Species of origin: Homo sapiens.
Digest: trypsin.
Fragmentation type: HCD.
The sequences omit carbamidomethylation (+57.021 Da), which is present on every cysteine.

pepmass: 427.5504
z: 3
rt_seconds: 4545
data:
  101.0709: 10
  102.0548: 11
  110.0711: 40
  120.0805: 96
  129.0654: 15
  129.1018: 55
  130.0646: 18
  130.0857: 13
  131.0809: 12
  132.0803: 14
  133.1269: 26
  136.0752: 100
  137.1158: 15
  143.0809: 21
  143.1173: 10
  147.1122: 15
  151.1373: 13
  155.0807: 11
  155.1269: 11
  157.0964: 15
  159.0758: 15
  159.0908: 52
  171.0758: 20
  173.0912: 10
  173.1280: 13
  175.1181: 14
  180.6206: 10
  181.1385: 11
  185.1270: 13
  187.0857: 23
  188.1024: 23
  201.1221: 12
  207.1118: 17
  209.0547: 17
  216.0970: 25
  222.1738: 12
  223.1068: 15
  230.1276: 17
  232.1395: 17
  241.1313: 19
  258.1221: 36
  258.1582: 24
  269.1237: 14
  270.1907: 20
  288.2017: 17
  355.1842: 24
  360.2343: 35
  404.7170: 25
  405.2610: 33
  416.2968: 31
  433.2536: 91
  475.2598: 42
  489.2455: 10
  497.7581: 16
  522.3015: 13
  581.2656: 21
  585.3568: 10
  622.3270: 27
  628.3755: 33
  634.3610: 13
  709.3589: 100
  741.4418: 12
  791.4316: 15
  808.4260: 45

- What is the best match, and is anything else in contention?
  - NTAWVSFDGRK (near certain)

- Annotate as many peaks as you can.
  120.0805: imm. F, 129.1018: y1-H2O, 130.0857: y1-NH3, 147.1122: y1, 159.0908: imm. W, 180.6206: y3(2+), 188.1024: a2, 216.0970: b2, 269.1237: b3-H2O, 355.1842: y6(2+), 360.2343: y3, 404.7170: y7(2+), 475.2598: y4, 489.2455: y8-NH3(2+), 497.7581: y8(2+), 622.3270: y5, 709.3589: y6, 808.4260: y7

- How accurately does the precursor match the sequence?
  Theory gives m/z 427.5509; the error is then -1.2 ppm.

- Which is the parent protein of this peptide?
  NAD kinase (NADK, O95544), residues 376 to 386.

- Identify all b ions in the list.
  b2.

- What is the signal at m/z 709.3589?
  The ion at m/z 709.3589 is y6, corresponding to the last 6 residues (SFDGRK), charge 1+.